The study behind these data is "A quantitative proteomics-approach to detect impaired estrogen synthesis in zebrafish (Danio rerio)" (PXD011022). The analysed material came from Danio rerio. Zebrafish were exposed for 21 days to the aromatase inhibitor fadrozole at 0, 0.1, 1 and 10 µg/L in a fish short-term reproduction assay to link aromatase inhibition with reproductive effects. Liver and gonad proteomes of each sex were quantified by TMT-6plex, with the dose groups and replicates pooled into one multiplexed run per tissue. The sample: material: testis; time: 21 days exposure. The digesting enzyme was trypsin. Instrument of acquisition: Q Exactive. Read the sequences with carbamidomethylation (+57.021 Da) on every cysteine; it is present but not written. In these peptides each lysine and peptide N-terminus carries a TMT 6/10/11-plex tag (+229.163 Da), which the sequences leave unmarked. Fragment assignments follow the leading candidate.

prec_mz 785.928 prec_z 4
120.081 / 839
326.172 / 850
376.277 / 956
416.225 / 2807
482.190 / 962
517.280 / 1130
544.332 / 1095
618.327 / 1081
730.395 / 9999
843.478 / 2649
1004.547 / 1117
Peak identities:
416.225 → y4
517.280 → y5 +T
618.327 → y6 +T
1004.547 → y10
544.332 → b4
730.395 → b6 +AD
843.478 → b7 +I
326.172 → int DIP
Candidate: VGSAADIPLDIGELDLSQLTATLTTPSGR [fairly high, 90%]
Molecular formula: C133[13C]4H231N34[15N]O48
Calculated mass: 3139.6815 Da
Explained intensity: 88%
Bonds covered: 7 of 28
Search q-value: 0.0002
Source protein: Filamin-A isoform X1 (flna, A0A8M3AYA1)
Location: 1871-1899
Species: Danio rerio
Measured neutral mass: 3139.683 Da